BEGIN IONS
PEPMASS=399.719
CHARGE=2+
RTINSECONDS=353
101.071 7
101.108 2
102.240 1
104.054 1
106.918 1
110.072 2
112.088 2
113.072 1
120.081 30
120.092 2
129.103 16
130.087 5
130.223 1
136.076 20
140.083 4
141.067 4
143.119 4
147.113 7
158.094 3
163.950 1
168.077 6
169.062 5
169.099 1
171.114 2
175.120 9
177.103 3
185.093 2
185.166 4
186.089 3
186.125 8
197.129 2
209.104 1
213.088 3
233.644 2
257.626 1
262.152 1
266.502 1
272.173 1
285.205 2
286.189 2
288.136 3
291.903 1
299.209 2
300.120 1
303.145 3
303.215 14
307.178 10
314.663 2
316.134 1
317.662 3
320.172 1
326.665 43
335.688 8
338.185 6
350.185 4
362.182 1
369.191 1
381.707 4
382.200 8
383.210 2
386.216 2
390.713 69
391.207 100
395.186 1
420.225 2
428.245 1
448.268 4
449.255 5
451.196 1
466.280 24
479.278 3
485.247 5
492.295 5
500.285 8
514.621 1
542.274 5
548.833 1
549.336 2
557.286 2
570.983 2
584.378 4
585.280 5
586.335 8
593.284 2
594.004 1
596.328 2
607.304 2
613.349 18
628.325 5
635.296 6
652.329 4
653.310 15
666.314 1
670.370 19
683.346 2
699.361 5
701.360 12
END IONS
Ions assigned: imm(K) = 101.108, imm(H) = 110.072, y1-H2O = 129.103, y1-NH3 = 130.087, a2 = 143.119, y1 = 147.113, b2 = 171.114, int(AH) = 209.104, y5²⁺ = 314.663, b6-H2O²⁺ = 317.662, b6²⁺ = 326.665, y6²⁺ = 350.185, parent-H2O²⁺ = 390.713, parent-NH3²⁺ = 391.207, int(AHW) = 395.186, y3 = 420.225, y4 = 557.286, y5 = 628.325, b6 = 652.329, y6 = 699.361
Interpretation: VAAHWSK 0.90
Monoisotopic mass: 797.4184 Da
Bond coverage: 5 of 6
Protein: BON domain protein (DEACI_2082, A0A8S0Y300)
Location: 289-295
Organism: Acididesulfobacillus acetoxydans
Observed mass: 797.423 Da

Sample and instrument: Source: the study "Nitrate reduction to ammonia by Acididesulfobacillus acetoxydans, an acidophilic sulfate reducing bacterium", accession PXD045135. Biological source: Acididesulfobacillus acetoxydans. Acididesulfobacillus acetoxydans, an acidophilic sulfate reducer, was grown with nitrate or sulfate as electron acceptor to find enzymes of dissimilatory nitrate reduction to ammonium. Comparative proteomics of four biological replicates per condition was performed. Experimental condition: strain: DSM 29876; material: cells; medium: anoxic basal medium with glycerol and yeast extract; time: mid-exponential phase; treatment: sulfate as electron acceptor (20 mM sulfate). Peptides were produced with trypsin as the protease. Instrument: Orbitrap Exploris 480 (fragmentation by HCD).